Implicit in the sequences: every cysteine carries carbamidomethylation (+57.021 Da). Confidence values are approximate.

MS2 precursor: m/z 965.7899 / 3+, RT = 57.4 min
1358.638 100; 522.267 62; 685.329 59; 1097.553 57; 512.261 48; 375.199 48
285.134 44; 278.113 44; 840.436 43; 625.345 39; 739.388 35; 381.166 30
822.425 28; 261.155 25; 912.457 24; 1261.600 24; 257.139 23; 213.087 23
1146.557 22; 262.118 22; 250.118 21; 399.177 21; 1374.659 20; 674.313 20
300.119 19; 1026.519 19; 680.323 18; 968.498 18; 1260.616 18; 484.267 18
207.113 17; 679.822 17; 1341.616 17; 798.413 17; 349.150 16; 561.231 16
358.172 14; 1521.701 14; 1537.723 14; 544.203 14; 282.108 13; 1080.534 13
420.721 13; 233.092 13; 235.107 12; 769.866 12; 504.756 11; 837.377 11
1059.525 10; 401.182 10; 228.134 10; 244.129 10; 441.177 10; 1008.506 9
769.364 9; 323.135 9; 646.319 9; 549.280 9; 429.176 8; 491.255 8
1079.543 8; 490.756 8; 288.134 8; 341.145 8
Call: HFNILNTWAYNYPDSFNLYFNNK
Posterior probability: 99%
Modified residues: none
Calculated mass: 2894.3453 Da
Mass error: +0.9 ppm
Cleavages seen: 19 of 22
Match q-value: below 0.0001
From protein: Exported protein, putative phage protein (VSAL_I1922, B6EGM7)
Residues: 101-123
Organism: Aliivibrio salmonicida
Measured neutral mass: 2894.348 Da
Residues the ladder does not order: H1-F2, P13-D14, N22-K23
Annotation:
int AY-28: 207.113
int PD: 213.087
int NI: 228.134
int AY: 235.107
y2-17: 244.129
int YN-28: 250.118
a2: 257.139
y2: 261.155
int FN: 262.118
int YN: 278.113
int PDS-18: 282.108
b2: 285.134
int TW: 288.134
int PDS: 300.119
int AYN: 349.150
y3-17: 358.172
y3: 375.199
b3-18: 381.166
b3: 399.177
b7^2+: 420.721
int YNY: 441.177
a4: 484.267
b8-18^2+: 504.756
b4: 512.261
y4: 522.267
b9^2+: 549.280
int PDSFN: 561.231
b5: 625.345
int PDSFNL: 674.313
y11^2+: 679.822
y11^2+ 13C: 680.323
y5: 685.329
b6: 739.388
b12^2+: 769.364
b12^2+ 13C: 769.866
y6: 798.413
b7-18: 822.425
b7: 840.436
y7: 912.457
b8-18: 1008.506
b8: 1026.519
y8: 1059.525
b9-18: 1079.543
b9-17: 1080.534
b9: 1097.553
y9: 1146.557
b10: 1260.616
y11-17: 1341.616
y11: 1358.638
b11: 1374.659
y12: 1521.701
b12: 1537.723

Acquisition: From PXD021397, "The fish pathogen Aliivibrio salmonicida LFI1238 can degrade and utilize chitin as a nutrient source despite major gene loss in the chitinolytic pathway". Species of origin: Aliivibrio salmonicida LFI1238. The proteins were cleaved with trypsin. Spectra were acquired by HCD fragmentation; the instrument was Q Exactive.